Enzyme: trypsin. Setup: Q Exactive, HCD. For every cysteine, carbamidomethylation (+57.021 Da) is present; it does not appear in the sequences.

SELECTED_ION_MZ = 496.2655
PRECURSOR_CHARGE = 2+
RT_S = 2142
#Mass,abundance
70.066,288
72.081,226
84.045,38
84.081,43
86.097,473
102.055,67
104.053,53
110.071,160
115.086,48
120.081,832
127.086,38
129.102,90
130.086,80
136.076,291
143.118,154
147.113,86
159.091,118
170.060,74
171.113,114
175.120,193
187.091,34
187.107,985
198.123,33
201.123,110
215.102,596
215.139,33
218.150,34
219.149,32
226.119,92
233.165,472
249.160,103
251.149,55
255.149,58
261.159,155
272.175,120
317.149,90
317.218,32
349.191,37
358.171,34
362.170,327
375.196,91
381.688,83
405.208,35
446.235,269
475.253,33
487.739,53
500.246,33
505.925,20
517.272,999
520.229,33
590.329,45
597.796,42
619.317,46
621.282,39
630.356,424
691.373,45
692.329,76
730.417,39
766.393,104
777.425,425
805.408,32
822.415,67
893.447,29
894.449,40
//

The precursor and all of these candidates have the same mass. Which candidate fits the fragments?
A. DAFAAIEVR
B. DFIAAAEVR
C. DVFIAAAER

C
b and y ions matched to peaks: 1 for A, 1 for B and 9 for C.

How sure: confident
Assignments: 72.08 (immonium V), 84.05 (immonium E-H2O), 86.10 (immonium L/I), 102.06 (immonium E), 120.08 (immonium F), 175.12 (y1), 187.11 (a2), 215.10 (b2), 233.17 (int. FI-CO), 261.16 (int. FI), 358.17 (y3-NH3), 362.17 (b3), 375.20 (y3), 446.24 (y4), 475.25 (b4), 500.25 (y5-NH3), 517.27 (y5), 630.36 (y6), 777.43 (y7)